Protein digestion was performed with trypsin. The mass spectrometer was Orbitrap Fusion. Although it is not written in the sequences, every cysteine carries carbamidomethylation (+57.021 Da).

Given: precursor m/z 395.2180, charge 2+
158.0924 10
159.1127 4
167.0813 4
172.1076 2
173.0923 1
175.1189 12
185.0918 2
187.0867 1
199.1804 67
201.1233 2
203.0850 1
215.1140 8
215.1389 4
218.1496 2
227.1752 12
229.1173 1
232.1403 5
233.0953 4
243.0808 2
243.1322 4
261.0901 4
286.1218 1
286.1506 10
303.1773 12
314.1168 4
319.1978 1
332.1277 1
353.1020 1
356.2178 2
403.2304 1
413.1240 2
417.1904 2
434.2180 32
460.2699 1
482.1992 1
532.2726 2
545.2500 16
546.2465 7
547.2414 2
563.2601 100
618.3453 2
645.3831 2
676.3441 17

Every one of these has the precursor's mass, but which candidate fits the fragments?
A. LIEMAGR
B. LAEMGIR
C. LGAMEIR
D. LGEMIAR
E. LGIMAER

A
Series b and y, matched ions: 8 for A, 2 for B, 2 for C, 2 for D and 2 for E.

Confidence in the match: confident, 99%
Peak labels:
- 158.0924: y1-NH3
- 175.1189: y1
- 199.1804: a2
- 203.0850: int. MA
- 215.1140: y2-NH3
- 215.1389: int. IE-CO
- 227.1752: b2
- 232.1403: y2
- 233.0953: int. EM-CO
- 243.0808: int. EM-H2O
- 243.1322: int. IE
- 261.0901: int. EM
- 286.1506: y3-NH3
- 303.1773: y3
- 314.1168: int. EMA-H2O
- 332.1277: int. EMA
- 356.2178: b3
- 417.1904: y4-NH3
- 434.2180: y4
- 545.2500: y5-H2O
- 563.2601: y5
- 676.3441: y6